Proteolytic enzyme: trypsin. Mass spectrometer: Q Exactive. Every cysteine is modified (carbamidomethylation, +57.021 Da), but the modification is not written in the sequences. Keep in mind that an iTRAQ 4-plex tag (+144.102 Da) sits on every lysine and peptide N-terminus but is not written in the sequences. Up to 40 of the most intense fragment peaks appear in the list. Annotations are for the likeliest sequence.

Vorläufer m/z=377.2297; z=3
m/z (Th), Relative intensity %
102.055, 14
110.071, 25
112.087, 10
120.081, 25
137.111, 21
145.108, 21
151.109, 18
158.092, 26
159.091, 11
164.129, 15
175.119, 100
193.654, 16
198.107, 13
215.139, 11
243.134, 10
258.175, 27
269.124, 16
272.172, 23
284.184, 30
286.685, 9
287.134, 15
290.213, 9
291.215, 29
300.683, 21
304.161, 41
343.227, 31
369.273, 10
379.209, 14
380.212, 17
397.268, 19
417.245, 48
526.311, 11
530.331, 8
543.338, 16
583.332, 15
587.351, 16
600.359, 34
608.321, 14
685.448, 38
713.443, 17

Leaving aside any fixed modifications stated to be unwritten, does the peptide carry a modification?
Modifications to report: none.

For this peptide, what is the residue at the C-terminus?
Residue: arginine (R).

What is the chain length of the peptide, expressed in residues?
8 residues.

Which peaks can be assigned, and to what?
y1	175.12
y3	417.25
y2	304.16
a5	685.45
b4	600.36
y1-NH3	158.09
b3++	272.17
b4++	300.68
tag ion	145.11
b2-NH3	397.27
b1++	151.11
b5	713.44
b3	543.34
y5	587.35
y2-NH3	287.13
b4-NH3	583.33
Imm-E	102.06
b3-NH3	526.31
int IE-CO	215.14
Imm-R-NH3	112.09
int IE	243.13
y4	530.33

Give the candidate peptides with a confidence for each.
RIEGLIER
P(correct): 99%

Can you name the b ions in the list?
b1, b3, b4 and b5.

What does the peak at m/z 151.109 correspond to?
The ion b1++ gives the peak at m/z 151.109; it corresponds to the first residue (R), charge 2+.

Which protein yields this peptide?
Cullin-3 (Cul3, Q9JLV5), residues 744 to 751 (other genes whose proteins hold it: 1).

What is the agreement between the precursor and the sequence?
The deviation from the calculated m/z of 377.2318 is -5.7 ppm.